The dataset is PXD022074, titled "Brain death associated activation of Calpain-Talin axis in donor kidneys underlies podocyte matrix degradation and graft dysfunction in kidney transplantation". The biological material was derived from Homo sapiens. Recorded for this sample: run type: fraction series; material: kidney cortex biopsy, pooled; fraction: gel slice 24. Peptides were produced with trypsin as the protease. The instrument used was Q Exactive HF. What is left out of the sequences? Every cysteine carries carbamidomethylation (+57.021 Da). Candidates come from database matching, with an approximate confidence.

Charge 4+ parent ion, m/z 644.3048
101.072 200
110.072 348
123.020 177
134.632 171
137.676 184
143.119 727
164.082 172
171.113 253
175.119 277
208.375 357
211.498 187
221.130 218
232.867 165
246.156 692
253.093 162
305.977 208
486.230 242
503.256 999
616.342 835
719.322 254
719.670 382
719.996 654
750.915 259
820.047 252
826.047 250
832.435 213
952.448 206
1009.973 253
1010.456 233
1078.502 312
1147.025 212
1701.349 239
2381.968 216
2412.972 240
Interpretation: VATFHDCEDAARELQSQIQEAR
Est. probability: 90%
Mods: only the fixed ones; Monoisotopic mass: 2573.1929 Da; Error: -1.1 ppm; Bond coverage: 8 of 21; Protein match: Dolichol-phosphate mannosyltransferase subunit 3 (DPM3, Q9P2X0); Location: 61-82; Protein's organism: Homo sapiens; Residues the ladder does not order: V1-A2, T3-F4, C7-Q17, Q19-E20
Peak identities:
175.119  y1
246.156  y2
503.256  y4
616.342  y5
952.448  y16++
1009.973  y17++
1078.502  y18++
719.322  y18+++
171.113  b2
486.230  y4-NH3
143.119  a2
253.093  int(HD)
101.072  immonium Q
110.072  immonium H